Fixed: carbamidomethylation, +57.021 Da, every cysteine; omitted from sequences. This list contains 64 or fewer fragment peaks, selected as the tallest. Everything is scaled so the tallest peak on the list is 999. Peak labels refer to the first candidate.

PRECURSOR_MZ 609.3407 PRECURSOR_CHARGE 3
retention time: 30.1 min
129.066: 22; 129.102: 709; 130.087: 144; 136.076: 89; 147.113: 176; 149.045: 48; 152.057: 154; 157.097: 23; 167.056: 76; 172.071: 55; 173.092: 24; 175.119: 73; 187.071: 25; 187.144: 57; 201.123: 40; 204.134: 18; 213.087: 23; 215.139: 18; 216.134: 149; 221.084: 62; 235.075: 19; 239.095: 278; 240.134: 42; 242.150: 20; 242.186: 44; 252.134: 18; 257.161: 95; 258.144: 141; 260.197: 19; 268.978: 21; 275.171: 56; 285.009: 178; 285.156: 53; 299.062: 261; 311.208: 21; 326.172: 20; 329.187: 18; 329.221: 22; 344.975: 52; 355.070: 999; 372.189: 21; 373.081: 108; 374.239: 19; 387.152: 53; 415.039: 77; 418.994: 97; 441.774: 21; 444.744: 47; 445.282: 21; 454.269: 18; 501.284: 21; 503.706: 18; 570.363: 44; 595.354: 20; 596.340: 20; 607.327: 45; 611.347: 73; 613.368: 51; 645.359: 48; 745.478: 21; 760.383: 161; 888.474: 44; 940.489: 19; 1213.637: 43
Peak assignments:
y1 147.113
y2 275.171
y3 374.239
y4 445.282
y6 645.359
y7 760.383
y8 888.474
y8^2+ 444.744
y9^2+ 501.284
y11 1213.637
y11^2+ 607.327
b2 172.071
b3 285.156
b4 372.189
b6 613.368
y1-H2O 129.102
y1-NH3 130.087
y2-NH3 258.144
b6-H2O 595.354
b6-NH3 596.340
a3 257.161
internal LSK-H2O 311.208
internal LPD 326.172
internal LSK 329.221
internal DAEA 387.152
internal KLPD 454.269
Peptide: [+43.0058]-AGLSKLPDLKDAEAVQK
Probability correct: 0.99
Modifications: carbamylation on the N-terminus
Elemental formula: C79H136N22O27
Theoretical neutral mass: 1824.9945 Da
Error: +3.1 ppm
Intensity explained: 39%
Bond coverage: 12 of 16
Species: Homo sapiens
Order not fixed by the main ion series: A1-G2, K5-L6, P7-D8, A12-E13

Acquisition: Organism(s): Homo sapiens. The sample: material: lung tissue; clinical group: lung squamous cell carcinoma tumor; method: label-free LC-MS/MS, Q Exactive, basic reversed-phase fractionation; fraction: bRPLC fraction 04. The proteins underwent trypsin digestion. MS/MS fragmentation: HCD.